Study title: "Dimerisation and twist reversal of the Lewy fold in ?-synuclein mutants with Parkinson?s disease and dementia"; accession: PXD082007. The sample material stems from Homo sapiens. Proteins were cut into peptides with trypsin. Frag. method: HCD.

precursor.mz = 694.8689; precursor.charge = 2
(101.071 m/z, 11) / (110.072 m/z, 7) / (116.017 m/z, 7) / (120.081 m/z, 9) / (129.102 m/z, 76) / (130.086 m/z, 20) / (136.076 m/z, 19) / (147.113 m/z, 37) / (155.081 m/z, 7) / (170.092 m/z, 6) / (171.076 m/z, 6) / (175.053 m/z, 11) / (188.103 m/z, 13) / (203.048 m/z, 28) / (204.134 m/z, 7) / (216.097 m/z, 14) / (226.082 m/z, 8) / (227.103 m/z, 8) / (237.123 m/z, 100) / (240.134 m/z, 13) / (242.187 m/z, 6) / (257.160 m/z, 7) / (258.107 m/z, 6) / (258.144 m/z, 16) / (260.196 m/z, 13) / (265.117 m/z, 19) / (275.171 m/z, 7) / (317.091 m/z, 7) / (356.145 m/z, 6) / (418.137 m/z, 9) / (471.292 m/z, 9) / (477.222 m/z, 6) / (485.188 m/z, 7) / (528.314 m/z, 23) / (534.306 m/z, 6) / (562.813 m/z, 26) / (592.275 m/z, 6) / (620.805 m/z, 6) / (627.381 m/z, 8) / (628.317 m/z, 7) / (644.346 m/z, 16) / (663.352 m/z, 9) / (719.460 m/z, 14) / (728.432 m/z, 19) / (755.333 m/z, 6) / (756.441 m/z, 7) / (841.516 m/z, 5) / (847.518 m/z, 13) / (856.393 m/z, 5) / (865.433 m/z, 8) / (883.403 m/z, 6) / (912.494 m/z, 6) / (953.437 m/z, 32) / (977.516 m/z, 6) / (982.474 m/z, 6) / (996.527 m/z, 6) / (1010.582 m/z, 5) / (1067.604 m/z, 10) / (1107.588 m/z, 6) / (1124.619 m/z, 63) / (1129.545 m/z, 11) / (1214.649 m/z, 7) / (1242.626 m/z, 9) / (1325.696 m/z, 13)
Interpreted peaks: immonium Q at 101.071, immonium F at 120.081, y1-H2O+ at 129.102, y1-NH3+ at 130.086, immonium Y at 136.076, y1+ at 147.113, a2+ at 237.123, y2-H2O+ at 242.187, y2+ at 260.196, b2+ at 265.117, y9++ at 534.306, y10++ at 562.813, y11++ at 644.346, y6+ at 719.460, y7+ at 847.518, b8+ at 883.403, b9+ at 982.474, y8+ at 1010.582, y9+ at 1067.604, y10-NH3+ at 1107.588, y10+ at 1124.619, b10+ at 1129.545, b11+ at 1242.626
Leading candidate: TYGGYQGRVFLK, near certain
Formula: C65H97N17O17 | Calculated monoisotopic mass: 1387.7248 Da | Protein: Hyaluronan and proteoglycan link protein 1 (HAPLN1, P10915) | Protein positions: 104-115 | Species: Homo sapiens | Residues the ladder does not order: G7-R8